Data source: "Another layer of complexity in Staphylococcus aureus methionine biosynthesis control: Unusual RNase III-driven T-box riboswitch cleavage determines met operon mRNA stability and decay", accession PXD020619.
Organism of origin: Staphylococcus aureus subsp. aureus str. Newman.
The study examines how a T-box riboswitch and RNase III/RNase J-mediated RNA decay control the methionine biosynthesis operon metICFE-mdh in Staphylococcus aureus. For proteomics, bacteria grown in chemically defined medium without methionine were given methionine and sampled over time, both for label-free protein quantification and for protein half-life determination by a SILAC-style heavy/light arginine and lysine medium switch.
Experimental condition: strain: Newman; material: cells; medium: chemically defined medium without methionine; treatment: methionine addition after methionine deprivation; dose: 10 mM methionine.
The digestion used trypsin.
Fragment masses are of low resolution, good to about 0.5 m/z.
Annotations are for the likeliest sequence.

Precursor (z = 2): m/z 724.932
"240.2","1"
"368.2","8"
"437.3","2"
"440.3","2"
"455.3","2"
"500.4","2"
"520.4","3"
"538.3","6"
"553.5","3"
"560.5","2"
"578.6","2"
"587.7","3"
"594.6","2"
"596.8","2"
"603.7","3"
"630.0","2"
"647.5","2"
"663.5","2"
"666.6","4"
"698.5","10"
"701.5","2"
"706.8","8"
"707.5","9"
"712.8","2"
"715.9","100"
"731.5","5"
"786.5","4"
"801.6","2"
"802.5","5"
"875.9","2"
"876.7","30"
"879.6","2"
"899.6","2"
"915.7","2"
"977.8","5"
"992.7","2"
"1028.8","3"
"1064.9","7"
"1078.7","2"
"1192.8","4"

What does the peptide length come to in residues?
Peptide length = 13 residues.

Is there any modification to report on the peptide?
Yes. Modification list: a heavy SILAC label on K13.

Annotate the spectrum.
240.2 b2-NH3, 368.2 b3-NH3, 440.3 y4, 455.3 b4-NH3, 553.5 y5, 666.6 y6, 715.9 precursor-H2O^2, 876.7 y8, 879.6 b8-NH3, 977.8 y9, 992.7 b9-NH3, 1064.9 y10, 1192.8 y11

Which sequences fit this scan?
QQQSTPIIIITAK[Label:13C(6)15N(2)] (prob. 99%)

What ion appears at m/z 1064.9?
The peak at m/z 1064.9 is y10: the last 10 residues (STPIIIITAK), charge 1+.

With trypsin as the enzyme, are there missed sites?
Missed cleavages: none.